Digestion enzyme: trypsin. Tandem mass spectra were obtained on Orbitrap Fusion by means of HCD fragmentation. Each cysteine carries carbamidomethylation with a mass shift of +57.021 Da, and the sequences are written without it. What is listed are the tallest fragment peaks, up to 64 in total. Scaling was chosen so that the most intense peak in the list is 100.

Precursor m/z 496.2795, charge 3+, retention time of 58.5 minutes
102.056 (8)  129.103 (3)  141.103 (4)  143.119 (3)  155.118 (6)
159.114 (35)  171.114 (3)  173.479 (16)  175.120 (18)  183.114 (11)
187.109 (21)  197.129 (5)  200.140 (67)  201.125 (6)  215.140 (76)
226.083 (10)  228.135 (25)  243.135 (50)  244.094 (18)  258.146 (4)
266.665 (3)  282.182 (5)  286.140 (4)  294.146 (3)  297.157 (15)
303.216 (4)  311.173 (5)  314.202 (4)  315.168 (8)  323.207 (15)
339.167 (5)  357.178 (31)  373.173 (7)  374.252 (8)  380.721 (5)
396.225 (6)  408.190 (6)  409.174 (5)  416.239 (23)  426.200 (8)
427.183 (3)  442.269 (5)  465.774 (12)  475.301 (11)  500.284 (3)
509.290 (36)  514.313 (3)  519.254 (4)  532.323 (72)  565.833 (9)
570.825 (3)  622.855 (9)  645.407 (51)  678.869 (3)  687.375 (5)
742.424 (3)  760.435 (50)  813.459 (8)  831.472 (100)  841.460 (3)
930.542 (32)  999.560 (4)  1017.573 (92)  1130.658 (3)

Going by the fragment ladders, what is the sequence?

Neutral precursor mass: 1485.817 Da, from m/z 496.2795 at charge 3+.

With water plus a proton (19.018) as the starting point, the y ladder from the C-terminus reads:
y1 175.120: +156.102 = R
y2 303.216: +128.096 = K
y3 374.252: +71.036 = A
y4 475.301: +101.049 = T
y5 532.323: +57.022 = G
y6 645.407: +113.084 = L/I
y7 760.435: +115.028 = D
y8 831.472: +71.037 = A
y9 930.542: +99.070 = V
y10 1017.573: +87.031 = S
y11 1130.658: +113.085 = L/I
What is left from the last y ion to MH+: 356.17 = a stretch that the mass alone does not identify

b-ion series, N-terminus onward, starting at 1.007 (a proton):
b2 243.135: +242.128 = a gap that fits E + L/I, or K + N (order open)
b3 357.178: +114.043 = N

Sequence with mass gaps: {242.128}NLSVADLGTAKR. Any L could be I.

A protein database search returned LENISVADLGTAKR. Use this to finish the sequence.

LE weighs 242.127, for the gap of 242.128.
Peptide mass: 1485.815 Da (calculated).

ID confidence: 0.99
Explained peaks: 175.12 [y1 +R], 303.22 [y2 +K], 374.25 [y3 +A], 475.30 [y4 +T], 532.32 [y5 +G], 266.67 [y5^2+], 645.41 [y6 +L], 323.21 [y6^2+], 760.44 [y7 +D], 380.72 [y7^2+], 831.47 [y8 +A], 416.24 [y8^2+], 930.54 [y9 +V], 465.77 [y9^2+], 1017.57 [y10 +S], 509.29 [y10^2+], 1130.66 [y11 +I], 565.83 [y11^2+], 622.86 [y12^2+ +N], 687.38 [y13^2+ +E], 243.14 [b2 +LE], 357.18 [b3 +N], 514.31 [y5-18], 314.20 [y6-18^2+], 742.42 [y7-18], 813.46 [y8-18], 999.56 [y10-18], 500.28 [y10-18^2+], 678.87 [y13-17^2+], 339.17 [b3-18], 215.14 [a2], 143.12 [int(VA-28)], 159.11 [int(SV-28)], 171.11 [int(VA)], 183.11 [int(IS-18)], 187.11 [int(SV)], 200.14 [int(AK)], 201.13 [int(IS)], 226.08 [int(EN-18)], 228.14 [int(NI)], 244.09 [int(EN)], 258.15 [int(SVA)], 286.14 [int(VAD)], 297.16 [int(NIS-18)], 315.17 [int(NIS)], 373.17 [int(SVAD)], 102.06 [imm(E)]